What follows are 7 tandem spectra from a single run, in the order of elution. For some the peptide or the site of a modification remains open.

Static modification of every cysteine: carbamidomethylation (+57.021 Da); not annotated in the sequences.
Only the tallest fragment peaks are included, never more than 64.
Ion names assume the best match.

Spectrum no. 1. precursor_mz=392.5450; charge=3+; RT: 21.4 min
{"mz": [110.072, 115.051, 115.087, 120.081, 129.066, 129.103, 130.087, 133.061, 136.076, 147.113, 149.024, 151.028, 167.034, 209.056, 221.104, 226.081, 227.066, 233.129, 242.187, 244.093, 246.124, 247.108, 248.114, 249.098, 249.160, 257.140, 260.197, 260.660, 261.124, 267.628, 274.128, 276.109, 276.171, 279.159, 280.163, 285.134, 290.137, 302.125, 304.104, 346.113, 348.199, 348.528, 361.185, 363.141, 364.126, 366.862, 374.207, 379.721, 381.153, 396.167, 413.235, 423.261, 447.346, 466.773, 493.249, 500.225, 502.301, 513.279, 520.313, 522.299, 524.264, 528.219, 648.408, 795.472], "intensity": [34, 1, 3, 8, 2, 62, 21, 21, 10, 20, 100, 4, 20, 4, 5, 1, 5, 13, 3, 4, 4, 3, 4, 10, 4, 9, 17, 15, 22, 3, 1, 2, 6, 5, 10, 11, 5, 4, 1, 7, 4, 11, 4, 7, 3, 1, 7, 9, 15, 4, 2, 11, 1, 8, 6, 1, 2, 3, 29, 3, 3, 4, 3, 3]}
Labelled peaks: y1 +K at 147.11 | y2 +L at 260.20 | y3 +Y at 423.26 | y4 +P at 520.31 | y4++ at 260.66 | y5 +K at 648.41 | y6 +F at 795.47 | y7++ +H at 466.77 | b2 +N[+0.9840]Q at 244.09 | b3 +H at 381.15 | b4 +F at 528.22 | y1-H2O at 129.10 | y1-NH3 at 130.09 | y2-H2O at 242.19 | y4-H2O at 502.30 | b2-H2O at 226.08 | b2-NH3 at 227.07 | b3-H2O at 363.14 | b3-NH3 at 364.13 | a4 at 500.23 | internal PYL at 374.21 | H immonium at 110.07 | F immonium at 120.08 | Y immonium at 136.08
Match: N[+0.9840]QHFKPYLK, probability 0.80; alternatively NQ[+0.9840]HFKPYLK, probability 0.20

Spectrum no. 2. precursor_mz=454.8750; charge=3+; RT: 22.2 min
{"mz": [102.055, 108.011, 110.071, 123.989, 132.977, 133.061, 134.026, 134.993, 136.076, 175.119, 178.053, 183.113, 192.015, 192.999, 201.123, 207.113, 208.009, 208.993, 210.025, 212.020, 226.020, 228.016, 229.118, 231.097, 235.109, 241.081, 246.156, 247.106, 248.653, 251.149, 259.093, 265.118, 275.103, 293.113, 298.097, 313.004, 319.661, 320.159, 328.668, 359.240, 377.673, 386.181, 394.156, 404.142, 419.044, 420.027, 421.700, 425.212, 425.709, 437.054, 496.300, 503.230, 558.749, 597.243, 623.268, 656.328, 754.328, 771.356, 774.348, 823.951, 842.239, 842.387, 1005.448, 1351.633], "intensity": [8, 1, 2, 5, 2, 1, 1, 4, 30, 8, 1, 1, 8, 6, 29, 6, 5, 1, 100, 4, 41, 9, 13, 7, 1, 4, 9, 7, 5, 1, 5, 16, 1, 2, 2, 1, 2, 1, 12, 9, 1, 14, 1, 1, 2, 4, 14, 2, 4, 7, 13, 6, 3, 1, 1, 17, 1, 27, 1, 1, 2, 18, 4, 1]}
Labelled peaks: y1 +R at 175.12 | y2 +A at 246.16 | y3 +L at 359.24 | y4 +H at 496.30 | y4++ at 248.65 | y5 +C at 656.33 | y5++ at 328.67 | y6 +N[+0.9840] at 771.36 | y6++ at 386.18 | y7 +A at 842.39 | y7++ at 421.70 | y8 +Y at 1005.45 | y8++ at 503.23 | b2 +VE at 229.12 | y5-NH3++ at 320.16 | y6-NH3 at 754.33 | y9-H2O++ at 558.75 | y10-H2O++ at 623.27 | a2 at 201.12 | internal YA-CO at 207.11 | internal EE-CO at 231.10 | internal YA at 235.11 | internal EE-H2O at 241.08 | internal HL at 251.15 | internal EE at 259.09 | internal EY-CO at 265.12 | internal EY-H2O at 275.10 | internal EY at 293.11 | internal CH at 298.10 | E immonium at 102.06 | H immonium at 110.07 | Y immonium at 136.08
Match: VEEYAN[+0.9840]CHLAR, probability 0.99
Elemental formula: C57H87N17O20S
Backbone bonds with an ion: 9 of 10

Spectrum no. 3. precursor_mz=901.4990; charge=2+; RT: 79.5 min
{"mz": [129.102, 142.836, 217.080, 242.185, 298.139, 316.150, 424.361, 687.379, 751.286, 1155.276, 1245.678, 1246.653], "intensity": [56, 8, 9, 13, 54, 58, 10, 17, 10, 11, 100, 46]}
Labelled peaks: b2 +KL at 242.19
Match: KLLDSESKVNELEVVV isolated at M+1, probability 0.50; alternatively KLLDSESKVN[+0.9840]ELEVVV, probability 0.10

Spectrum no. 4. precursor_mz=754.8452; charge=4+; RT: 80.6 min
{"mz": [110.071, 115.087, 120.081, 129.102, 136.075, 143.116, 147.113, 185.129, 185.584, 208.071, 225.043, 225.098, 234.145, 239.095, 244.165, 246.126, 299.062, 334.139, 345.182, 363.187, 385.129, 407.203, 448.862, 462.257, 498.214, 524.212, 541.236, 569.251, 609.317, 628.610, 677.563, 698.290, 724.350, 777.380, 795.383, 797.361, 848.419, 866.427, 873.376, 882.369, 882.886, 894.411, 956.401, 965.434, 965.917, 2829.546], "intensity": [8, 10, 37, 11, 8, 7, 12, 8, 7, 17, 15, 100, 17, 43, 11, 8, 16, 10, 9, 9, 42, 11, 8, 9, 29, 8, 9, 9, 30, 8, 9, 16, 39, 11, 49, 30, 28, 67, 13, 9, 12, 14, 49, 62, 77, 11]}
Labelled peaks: y1 +K at 147.11 | y2 +S at 234.15 | y3 +E at 363.19 | y4 +V at 462.26 | y5 +F at 609.32 | y6 +D at 724.35 | y7 +A at 795.38 | y8 +A at 866.43 | y1-H2O at 129.10 | y3-H2O at 345.18 | y7-H2O at 777.38 | y8-H2O at 848.42 | internal ADF at 334.14 | H immonium at 110.07 | F immonium at 120.08
Match: [+42.0106]-SHCIAEVENDEMPADLPSLAADFVESK, probability 0.90
Elemental formula: C128H198N32O48S2
Backbone bonds with an ion: 8 of 26

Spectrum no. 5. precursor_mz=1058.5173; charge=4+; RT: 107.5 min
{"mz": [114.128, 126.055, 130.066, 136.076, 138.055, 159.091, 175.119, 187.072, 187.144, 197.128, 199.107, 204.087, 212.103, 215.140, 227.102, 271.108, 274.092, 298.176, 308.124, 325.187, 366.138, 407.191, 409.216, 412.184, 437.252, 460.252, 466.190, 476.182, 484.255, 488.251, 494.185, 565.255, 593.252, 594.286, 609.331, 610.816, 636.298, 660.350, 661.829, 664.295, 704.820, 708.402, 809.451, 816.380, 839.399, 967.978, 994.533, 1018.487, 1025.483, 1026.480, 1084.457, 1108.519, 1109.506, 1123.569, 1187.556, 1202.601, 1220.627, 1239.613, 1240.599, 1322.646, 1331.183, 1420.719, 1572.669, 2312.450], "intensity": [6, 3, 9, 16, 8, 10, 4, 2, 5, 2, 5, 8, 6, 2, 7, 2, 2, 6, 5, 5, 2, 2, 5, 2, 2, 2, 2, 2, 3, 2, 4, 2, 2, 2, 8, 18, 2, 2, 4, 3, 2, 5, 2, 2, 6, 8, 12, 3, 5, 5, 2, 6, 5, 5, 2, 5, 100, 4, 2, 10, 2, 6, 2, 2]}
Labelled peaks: y1 +R at 175.12 | y3 +SF at 409.22 | y5 +SL at 609.33 | y6 +V at 708.40 | y7 +T at 809.45 | y9 +GQ at 994.53 | y10 +E at 1123.57 | y11 +P at 1220.63 | y11++ at 610.82 | y12++ +V at 660.35 | y13 +T at 1420.72 | b2 +GE at 187.07 | b5 +SGY at 494.19 | b6 +V at 593.25 | b7 +A at 664.30 | b11 at 1084.46 | y8-H2O++ at 460.25 | y11-H2O at 1202.60 | b5-H2O at 476.18 | a5 at 466.19 | a7 at 636.30 | internal TI-CO at 187.14 | internal VP at 197.13 | internal PE-CO at 199.11 | internal PN at 212.10 | internal TI at 215.14 | internal PE at 227.10 | internal TVP at 298.18 | internal SGY at 308.12 | internal PNL at 325.19 | internal SGYV at 407.19 | internal PEGQ at 412.18 | internal PPNK at 437.25 | internal PNLY at 488.25 | Y immonium at 136.08 | W immonium at 159.09
Match: GESGYVASEGFPNLYPPNKECIWTITVPEGQTVSLSFR isolated at M+1, probability 0.85
Elemental formula: C191H285N47O60S
Backbone bonds with an ion: 15 of 37

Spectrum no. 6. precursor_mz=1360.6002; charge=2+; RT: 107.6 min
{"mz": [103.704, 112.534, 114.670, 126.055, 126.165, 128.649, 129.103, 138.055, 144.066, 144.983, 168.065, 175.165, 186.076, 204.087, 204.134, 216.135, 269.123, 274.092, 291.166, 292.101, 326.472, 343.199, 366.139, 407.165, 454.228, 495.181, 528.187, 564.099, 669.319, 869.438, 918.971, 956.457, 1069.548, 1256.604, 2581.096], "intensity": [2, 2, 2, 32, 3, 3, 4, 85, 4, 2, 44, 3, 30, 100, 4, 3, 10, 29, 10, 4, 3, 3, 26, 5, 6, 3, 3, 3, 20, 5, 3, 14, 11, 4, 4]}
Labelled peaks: y2 +GK at 204.13 | y3 +S at 291.17 | y4 +Y at 454.23 | y6 +SQ at 669.32 | y8 +SI at 869.44 | y9 +S at 956.46 | y10 +L at 1069.55 | y1-H2O at 129.10
Match: EGETPGNFMEDEQWLSSISQYSGK isolated at M+1, probability 0.90
Elemental formula: C117H171N29O44S
Backbone bonds with an ion: 7 of 23

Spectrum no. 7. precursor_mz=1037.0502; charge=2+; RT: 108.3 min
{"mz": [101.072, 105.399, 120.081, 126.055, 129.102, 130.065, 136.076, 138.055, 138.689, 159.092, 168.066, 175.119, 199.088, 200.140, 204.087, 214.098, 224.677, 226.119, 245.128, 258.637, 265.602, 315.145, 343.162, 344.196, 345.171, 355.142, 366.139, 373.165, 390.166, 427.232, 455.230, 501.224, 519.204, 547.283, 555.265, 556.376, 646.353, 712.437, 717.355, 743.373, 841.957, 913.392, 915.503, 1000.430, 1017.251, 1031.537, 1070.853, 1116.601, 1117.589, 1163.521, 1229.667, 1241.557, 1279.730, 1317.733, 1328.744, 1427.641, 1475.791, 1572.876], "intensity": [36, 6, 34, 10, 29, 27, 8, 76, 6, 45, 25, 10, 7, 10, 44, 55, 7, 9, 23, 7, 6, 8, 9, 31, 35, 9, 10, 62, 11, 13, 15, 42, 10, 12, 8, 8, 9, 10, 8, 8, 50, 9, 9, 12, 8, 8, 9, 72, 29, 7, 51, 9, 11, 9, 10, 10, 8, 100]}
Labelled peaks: y1 +R at 175.12 | y5 at 547.28 | y6 +V at 646.35 | y11 at 1116.60 | y13 +VI at 1328.74 | y15 +PF at 1572.88 | b2 +WW at 373.17 | b3 +Q at 501.22 | y16-H2O++ at 841.96 | a2 at 345.17 | internal QP at 226.12 | internal PF at 245.13 | internal WQ at 315.15 | internal PFV at 344.20 | Q immonium at 101.07 | F immonium at 120.08 | W immonium at 159.09
Match: WWQPFVISNGIVVSGVER, probability 0.90
Elemental formula: C98H145N25O25
Backbone bonds with an ion: 7 of 17

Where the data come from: Sample origin: Homo sapiens. Recorded for this sample: material: cerebrospinal fluid; method: label-free nanoLC-MS/MS, Q Exactive DDA Top12. Fragment ions were generated by HCD.